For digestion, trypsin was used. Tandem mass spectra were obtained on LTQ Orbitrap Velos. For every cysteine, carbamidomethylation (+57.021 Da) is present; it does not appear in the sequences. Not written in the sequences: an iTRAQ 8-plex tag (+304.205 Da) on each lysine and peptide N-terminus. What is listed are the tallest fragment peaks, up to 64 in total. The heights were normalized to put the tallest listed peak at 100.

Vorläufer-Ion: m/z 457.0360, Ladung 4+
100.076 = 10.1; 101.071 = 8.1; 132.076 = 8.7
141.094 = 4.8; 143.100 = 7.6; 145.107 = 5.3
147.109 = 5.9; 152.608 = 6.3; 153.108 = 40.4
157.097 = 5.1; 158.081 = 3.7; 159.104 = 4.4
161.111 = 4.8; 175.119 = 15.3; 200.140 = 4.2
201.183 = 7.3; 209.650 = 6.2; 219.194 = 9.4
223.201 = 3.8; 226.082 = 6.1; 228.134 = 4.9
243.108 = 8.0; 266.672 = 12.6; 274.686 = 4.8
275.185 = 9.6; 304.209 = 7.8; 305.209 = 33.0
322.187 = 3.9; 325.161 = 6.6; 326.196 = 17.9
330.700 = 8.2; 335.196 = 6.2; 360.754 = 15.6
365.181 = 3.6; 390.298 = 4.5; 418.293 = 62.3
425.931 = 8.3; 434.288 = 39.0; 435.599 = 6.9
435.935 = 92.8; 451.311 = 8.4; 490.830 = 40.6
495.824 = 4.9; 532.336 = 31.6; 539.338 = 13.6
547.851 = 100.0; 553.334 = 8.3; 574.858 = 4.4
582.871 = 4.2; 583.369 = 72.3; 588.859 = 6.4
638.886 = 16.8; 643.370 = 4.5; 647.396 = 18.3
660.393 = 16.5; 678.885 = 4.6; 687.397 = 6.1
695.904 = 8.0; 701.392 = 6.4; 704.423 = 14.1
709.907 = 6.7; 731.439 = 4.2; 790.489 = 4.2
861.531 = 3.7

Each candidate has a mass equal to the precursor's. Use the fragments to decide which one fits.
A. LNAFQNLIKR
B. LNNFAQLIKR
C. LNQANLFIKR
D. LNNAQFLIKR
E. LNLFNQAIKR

Best fit: C
How many b and y ions match? 7 for A, 7 for B, 13 for C, 8 for D and 7 for E.

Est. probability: 0.99
Annotated peaks:
101.071 imm. Q
175.119 y1
200.140 int NL-CO
228.134 int NL
243.108 int NQ
304.209 y2++
305.209 intact tag
360.754 y3++
390.298 a1
418.293 b1
434.288 y4++
490.830 y5++
532.336 b2
539.338 y6-NH3++
547.851 y6++
574.858 y7-NH3++
583.369 y7++
638.886 y8-NH3++
643.370 b3-NH3
647.396 y8++
660.393 b3
695.904 y9-NH3++
704.423 y9++
731.439 b4